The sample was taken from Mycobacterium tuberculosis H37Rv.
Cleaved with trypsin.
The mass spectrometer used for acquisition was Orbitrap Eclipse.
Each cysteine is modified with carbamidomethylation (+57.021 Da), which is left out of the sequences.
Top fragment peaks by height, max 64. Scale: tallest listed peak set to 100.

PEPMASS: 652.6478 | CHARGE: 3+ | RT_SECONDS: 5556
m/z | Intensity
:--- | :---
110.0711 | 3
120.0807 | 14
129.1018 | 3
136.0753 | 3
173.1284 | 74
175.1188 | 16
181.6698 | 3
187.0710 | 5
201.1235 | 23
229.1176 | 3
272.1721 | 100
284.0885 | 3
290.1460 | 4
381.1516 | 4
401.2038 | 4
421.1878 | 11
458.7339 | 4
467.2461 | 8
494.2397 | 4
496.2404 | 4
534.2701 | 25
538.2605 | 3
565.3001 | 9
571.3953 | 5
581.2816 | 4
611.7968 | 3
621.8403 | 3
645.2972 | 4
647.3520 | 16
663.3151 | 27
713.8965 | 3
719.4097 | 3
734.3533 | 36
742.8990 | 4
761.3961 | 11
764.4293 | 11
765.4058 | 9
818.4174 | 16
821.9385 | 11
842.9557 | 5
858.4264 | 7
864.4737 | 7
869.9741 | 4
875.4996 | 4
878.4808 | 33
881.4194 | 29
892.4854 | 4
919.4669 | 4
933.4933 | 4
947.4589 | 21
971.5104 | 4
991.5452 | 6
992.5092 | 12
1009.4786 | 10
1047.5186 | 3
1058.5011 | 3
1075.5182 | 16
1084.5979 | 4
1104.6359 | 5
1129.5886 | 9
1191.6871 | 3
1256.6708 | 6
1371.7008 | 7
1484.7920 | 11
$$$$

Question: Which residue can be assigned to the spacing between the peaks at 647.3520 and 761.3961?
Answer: Observed difference: 114.0441. Matching residue: asparagine (N). Residue mass: 114.0429.

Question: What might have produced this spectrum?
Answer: VRDYINGEQFAELMDR - 99%

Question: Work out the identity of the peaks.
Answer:
| m/z | ion |
|---|---|
| 175.1188 | y1 |
| 290.1460 | y2 |
| 421.1878 | y3 |
| 663.3151 | y5 |
| 734.3533 | y6 |
| 881.4194 | y7 |
| 1009.4786 | y8 |
| 534.2701 | b4 |
| 647.3520 | b5 |
| 761.3961 | b6 |
| 818.4174 | b7 |
| 947.4589 | b8 |
| 1075.5182 | b9 |
| 538.2605 | b9^2+ |
| 611.7968 | b10^2+ |
| 645.2972 | y5-18 |
| 496.2404 | y8-18^2+ |
| 120.0807 | b2-17^2+ |
| 1058.5011 | b9-17 |
| 919.4669 | a8 |
| 1047.5186 | a9 |
| 136.0753 | imm Y |
Another precursor seems to contribute: TVLDTALLHQVIAGHDPR, 3+, precursor 652.69. Ions: b2 201.1235, y2 272.1721, y5 581.2816, y7 765.4058, y8 864.4737, y10 1129.5886